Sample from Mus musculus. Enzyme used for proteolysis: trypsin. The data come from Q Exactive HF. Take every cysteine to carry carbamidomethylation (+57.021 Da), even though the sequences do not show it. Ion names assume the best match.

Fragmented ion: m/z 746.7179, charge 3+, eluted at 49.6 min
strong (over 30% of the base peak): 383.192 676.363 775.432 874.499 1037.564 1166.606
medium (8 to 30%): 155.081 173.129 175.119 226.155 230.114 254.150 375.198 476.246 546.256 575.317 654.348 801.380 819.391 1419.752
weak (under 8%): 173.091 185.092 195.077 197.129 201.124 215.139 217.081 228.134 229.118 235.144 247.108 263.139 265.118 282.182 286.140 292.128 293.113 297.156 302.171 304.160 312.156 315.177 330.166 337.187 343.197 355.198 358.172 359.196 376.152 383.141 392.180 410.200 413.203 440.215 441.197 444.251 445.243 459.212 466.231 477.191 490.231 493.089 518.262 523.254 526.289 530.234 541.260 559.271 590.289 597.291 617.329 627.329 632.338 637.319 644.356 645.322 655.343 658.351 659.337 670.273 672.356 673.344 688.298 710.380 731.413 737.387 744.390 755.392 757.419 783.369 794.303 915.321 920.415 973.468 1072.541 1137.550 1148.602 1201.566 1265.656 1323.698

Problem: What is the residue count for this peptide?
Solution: The peptide has 20 residues.

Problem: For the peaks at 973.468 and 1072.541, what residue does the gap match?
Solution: For a gap of 99.073, the match is valine (V), with residue mass 99.068.

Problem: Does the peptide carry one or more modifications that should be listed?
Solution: Yes. Modification entry: oxidation on M7.

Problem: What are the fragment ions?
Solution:
ion	m/z
PG internal	155.081
TA internal	173.091
VT-CO internal	173.129
y(1)	175.119
LT-H2O internal	197.129
VT internal	201.124
LT internal	215.139
TD internal	217.081
DL internal	229.118
b(2)	230.114
YV-CO internal	235.144
PGV internal	254.150
YV internal	263.139
EY-CO internal	265.118
GVE internal	286.140
EY internal	293.113
TVT internal	302.171
y(2)	304.160
LTD-H2O internal	312.156
LTD internal	330.166
b(3)	343.197
y(3)-NH3	358.172
y(3)	375.198
DLM(ox) internal	376.152
PGVE internal	383.192
VEY internal	392.180
b(4)	444.251
y(4)	476.246
b(5)-H2O	541.260
PGVEY internal	546.256
b(5)	559.271
y(5)	575.317
PGVEYV internal	645.322
b(6)-H2O	654.348
y(6)-H2O	658.351
y(6)-NH3	659.337
b(6)	672.356
y(6)	676.363
y(13)^2	710.380
b(7)-CH4SO	755.392
y(7)-H2O	757.419
y(7)	775.432
b(7)-H2O	801.380
b(7)	819.391
y(8)	874.499
b(9)	973.468
y(9)	1037.564
b(10)	1072.541
y(10)-H2O	1148.602
y(10)	1166.606
b(11)	1201.566
y(13)	1419.752

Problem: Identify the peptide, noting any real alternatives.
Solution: TQLTDLM(ox)PGVEYVVTVTAER, probability 99%

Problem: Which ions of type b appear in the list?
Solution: b2, b3, b4, b5, b6, b7, b9, b10 and b11.